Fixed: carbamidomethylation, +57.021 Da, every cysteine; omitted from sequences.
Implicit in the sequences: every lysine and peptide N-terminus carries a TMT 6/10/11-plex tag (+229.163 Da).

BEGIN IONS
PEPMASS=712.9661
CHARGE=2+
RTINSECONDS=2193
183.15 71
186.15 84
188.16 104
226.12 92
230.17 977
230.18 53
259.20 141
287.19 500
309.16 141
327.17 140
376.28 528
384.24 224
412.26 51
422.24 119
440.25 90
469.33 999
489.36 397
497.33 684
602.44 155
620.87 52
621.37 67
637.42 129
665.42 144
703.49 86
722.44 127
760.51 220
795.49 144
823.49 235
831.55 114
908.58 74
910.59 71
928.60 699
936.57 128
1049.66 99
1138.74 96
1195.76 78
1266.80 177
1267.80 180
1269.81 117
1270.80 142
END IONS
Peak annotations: 376.28 -> y1 +K | 489.36 -> y2 +L | 602.44 -> y3 +I | 703.49 -> y4 +T | 760.51 -> y5 +G | 831.55 -> y6 +A | 928.60 -> y7 +P | 1138.74 -> y9 +PL | 287.19 -> b1 +G | 384.24 -> b2 +P | 497.33 -> b3 +L | 665.42 -> b5 +PA | 722.44 -> b6 +G | 823.49 -> b7 +T | 936.57 -> b8 +I | 1049.66 -> b9 +L | 910.59 -> y7-H2O | 259.20 -> a1 | 469.33 -> a3 | 637.42 -> a5 | 795.49 -> a7 | 908.58 -> a8 | 226.12 -> int PAG | 327.17 -> int PAGT | 440.25 -> int PAGTI | 230.17 -> whole tag
Plausible peptides:
- GPLPAGTILK - 99%
Modified residues: only the fixed ones; Theoretical neutral mass: 1423.9168 Da; Precursor error: +0.6 ppm; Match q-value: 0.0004; From protein: Host cell factor 1 (Hcfc1, D3ZN95); Protein's organism: Rattus norvegicus

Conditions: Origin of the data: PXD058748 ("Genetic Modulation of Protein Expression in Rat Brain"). Biological source: Rattus norvegicus. Experimental condition: material: whole brain. Protein cleavage by trypsin. Fragment spectra were generated by HCD and measured on Orbitrap Fusion.